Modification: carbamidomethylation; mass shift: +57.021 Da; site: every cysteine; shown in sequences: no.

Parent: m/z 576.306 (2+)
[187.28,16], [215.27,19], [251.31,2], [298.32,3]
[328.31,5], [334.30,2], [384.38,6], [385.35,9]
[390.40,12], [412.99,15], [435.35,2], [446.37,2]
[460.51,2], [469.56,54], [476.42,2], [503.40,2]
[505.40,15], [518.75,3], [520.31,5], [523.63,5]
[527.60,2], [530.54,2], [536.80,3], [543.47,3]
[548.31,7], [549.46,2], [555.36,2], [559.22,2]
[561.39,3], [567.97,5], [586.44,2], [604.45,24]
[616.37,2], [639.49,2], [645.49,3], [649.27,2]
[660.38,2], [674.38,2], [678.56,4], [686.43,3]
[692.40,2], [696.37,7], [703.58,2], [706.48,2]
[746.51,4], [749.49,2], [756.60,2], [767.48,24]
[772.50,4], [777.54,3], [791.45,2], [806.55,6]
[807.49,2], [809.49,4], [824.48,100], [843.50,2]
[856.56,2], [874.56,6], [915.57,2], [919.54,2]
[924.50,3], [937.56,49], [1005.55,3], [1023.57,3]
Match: DVLGYVDSRK
Estimated probability: 99%
Other candidates: none found
Mods: none
Molecular formula: C50H82N14O17
Explained intensity: 75%
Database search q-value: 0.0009
Neutral mass: 1150.597 Da
Fragment ions:
[187.28,16] = a2, [215.27,19] = b2, [251.31,2] = n/a, [298.32,3] = n/a
[328.31,5] = b3, [334.30,2] = n/a, [384.38,6] = y6++, [385.35,9] = b4
[390.40,12] = y3, [412.99,15] = y7++, [435.35,2] = n/a, [446.37,2] = n/a
[460.51,2] = n/a, [469.56,54] = y8++, [476.42,2] = n/a, [503.40,2] = n/a
[505.40,15] = y4, [518.75,3] = n/a, [520.31,5] = n/a, [523.63,5] = n/a
[527.60,2] = n/a, [530.54,2] = n/a, [536.80,3] = n/a, [543.47,3] = n/a
[548.31,7] = b5, [549.46,2] = b5 iso1, [555.36,2] = n/a, [559.22,2] = n/a
[561.39,3] = n/a, [567.97,5] = n/a, [586.44,2] = y5-H2O, [604.45,24] = y5
[616.37,2] = n/a, [639.49,2] = n/a, [645.49,3] = n/a, [649.27,2] = n/a
[660.38,2] = n/a, [674.38,2] = n/a, [678.56,4] = n/a, [686.43,3] = n/a
[692.40,2] = n/a, [696.37,7] = n/a, [703.58,2] = n/a, [706.48,2] = n/a
[746.51,4] = n/a, [749.49,2] = y6-H2O, [756.60,2] = n/a, [767.48,24] = y6
[772.50,4] = n/a, [777.54,3] = n/a, [791.45,2] = n/a, [806.55,6] = y7-H2O
[807.49,2] = n/a, [809.49,4] = n/a, [824.48,100] = y7, [843.50,2] = n/a
[856.56,2] = n/a, [874.56,6] = n/a, [915.57,2] = n/a, [919.54,2] = y8-H2O
[924.50,3] = n/a, [937.56,49] = y8, [1005.55,3] = b9, [1023.57,3] = n/a

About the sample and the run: The digesting enzyme was trypsin. Acquisition was done on Orbitrap Fusion Lumos. Fragment m/z values are accurate only to about 0.5.